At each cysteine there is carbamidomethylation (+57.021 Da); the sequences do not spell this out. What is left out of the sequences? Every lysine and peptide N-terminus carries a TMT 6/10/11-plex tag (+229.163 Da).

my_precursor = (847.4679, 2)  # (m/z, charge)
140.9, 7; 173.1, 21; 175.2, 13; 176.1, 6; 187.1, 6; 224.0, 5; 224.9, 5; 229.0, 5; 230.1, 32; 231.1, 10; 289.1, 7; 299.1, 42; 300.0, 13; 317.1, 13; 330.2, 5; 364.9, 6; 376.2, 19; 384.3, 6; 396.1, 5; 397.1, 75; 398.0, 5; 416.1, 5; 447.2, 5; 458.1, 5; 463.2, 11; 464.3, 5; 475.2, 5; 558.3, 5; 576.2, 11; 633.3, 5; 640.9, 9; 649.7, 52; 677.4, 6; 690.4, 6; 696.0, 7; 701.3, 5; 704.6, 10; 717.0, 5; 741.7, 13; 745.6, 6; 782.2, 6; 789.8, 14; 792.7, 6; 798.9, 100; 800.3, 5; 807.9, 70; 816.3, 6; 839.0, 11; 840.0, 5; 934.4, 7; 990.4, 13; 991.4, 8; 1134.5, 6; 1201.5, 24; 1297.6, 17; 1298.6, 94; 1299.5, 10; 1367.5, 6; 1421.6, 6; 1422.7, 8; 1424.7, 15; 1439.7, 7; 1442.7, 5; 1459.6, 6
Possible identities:
1. S(+79.97)PPLGGAQTISK (prob. 99%)
PTMs: phosphorylation on S1
Elemental formula: C66[13C]8H127N16[15N]2O24P
Protein match: Friend leukemia integration 1 transcription factor (FLI1, Q01543)
Protein positions: 241-252
Protein's organism: Homo sapiens
Observed mass: 1692.921 Da
Peak labels:
140.9, 7 "?"; 173.1, 21 "?"; 175.2, 13 "?"; 176.1, 6 "?"; 187.1, 6 "?"; 224.0, 5 "?"; 224.9, 5 "?"; 229.0, 5 "?"; 230.1, 32 "?"; 231.1, 10 "?"; 289.1, 7 "?"; 299.1, 42 "?"; 300.0, 13 "?"; 317.1, 13 "?"; 330.2, 5 "?"; 364.9, 6 "?"; 376.2, 19 "y1"; 384.3, 6 "?"; 396.1, 5 "b2-98"; 397.1, 75 "b1"; 398.0, 5 "b1 iso1"; 416.1, 5 "?"; 447.2, 5 "?"; 458.1, 5 "y7-18^2+"; 463.2, 11 "y2"; 464.3, 5 "?"; 475.2, 5 "?"; 558.3, 5 "y3-18"; 576.2, 11 "y3"; 633.3, 5 "?"; 640.9, 9 "?"; 649.7, 52 "y11^2+"; 677.4, 6 "y4"; 690.4, 6 "?"; 696.0, 7 "?"; 701.3, 5 "?"; 704.6, 10 "?"; 717.0, 5 "?"; 741.7, 13 "?"; 745.6, 6 "?"; 782.2, 6 "?"; 789.8, 14 "?"; 792.7, 6 "?"; 798.9, 100 "precursor-98^2+"; 800.3, 5 "b6-18"; 807.9, 70 "?"; 816.3, 6 "?"; 839.0, 11 "?"; 840.0, 5 "?"; 934.4, 7 "?"; 990.4, 13 "y8"; 991.4, 8 "y8 iso1"; 1134.5, 6 "?"; 1201.5, 24 "?"; 1297.6, 17 "y11"; 1298.6, 94 "?"; 1299.5, 10 "?"; 1367.5, 6 "?"; 1421.6, 6 "?"; 1422.7, 8 "?"; 1424.7, 15 "?"; 1439.7, 7 "?"; 1442.7, 5 "?"; 1459.6, 6 "?"

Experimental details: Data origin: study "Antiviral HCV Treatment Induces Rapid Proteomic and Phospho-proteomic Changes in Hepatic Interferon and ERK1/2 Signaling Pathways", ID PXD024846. The sample comes from Homo sapiens. Spectra were acquired on Orbitrap Fusion. Fragment tolerance: 0.5 m/z.